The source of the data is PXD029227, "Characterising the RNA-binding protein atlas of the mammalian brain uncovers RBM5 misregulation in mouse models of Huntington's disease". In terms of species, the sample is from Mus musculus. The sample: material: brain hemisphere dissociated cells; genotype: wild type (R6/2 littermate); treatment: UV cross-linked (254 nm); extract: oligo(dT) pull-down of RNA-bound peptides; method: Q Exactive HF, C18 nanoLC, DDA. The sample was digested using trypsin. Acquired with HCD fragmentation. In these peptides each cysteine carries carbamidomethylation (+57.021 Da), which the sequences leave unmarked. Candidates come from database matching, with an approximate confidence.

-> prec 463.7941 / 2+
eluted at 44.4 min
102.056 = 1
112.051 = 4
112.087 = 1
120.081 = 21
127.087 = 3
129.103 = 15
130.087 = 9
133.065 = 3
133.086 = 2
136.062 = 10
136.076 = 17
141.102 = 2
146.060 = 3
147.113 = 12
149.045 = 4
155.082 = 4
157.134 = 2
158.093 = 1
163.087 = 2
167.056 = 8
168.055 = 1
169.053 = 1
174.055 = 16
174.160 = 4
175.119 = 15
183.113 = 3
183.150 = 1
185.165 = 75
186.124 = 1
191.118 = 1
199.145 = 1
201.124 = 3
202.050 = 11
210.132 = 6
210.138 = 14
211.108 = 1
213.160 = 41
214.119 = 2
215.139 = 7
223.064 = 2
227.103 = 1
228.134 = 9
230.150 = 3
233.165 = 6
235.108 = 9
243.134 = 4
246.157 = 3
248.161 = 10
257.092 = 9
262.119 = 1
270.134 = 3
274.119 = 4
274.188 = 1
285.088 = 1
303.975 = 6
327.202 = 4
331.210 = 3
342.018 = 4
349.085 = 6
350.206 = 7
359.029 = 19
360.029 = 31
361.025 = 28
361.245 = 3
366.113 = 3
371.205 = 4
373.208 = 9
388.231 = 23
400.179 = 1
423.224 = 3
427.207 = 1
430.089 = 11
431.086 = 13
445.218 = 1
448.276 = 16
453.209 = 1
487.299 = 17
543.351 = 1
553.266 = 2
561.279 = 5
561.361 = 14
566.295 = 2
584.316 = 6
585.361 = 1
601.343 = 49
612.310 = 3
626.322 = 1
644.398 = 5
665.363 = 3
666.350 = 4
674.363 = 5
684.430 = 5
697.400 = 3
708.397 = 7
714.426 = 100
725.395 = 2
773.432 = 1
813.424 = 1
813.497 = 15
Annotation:
imm. R-NH3 112.087
y1-NH3 158.093
y1 175.119
a2 185.165
int NV-CO 186.124
b2 213.160
int NV 214.119
int IN 228.134
y2 274.188
int VIN 327.202
y3 331.210
y4-NH3 371.205
y4 388.231
y5 487.299
y6-NH3 584.316
y6 601.343
y7-NH3 697.400
y7 714.426
y8 813.497
Sequences that fit:
1. IVINVGGVR: 99%
PTMs: none
Monoisotopic mass: 925.5709 Da
Precursor mass error: +3.0 ppm
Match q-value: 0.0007
Source protein: Voltage-gated potassium channel KCNC3 (Kcnc3, Q63959)
Neutral mass: 925.574 Da
Residues whose order the peaks leave open: none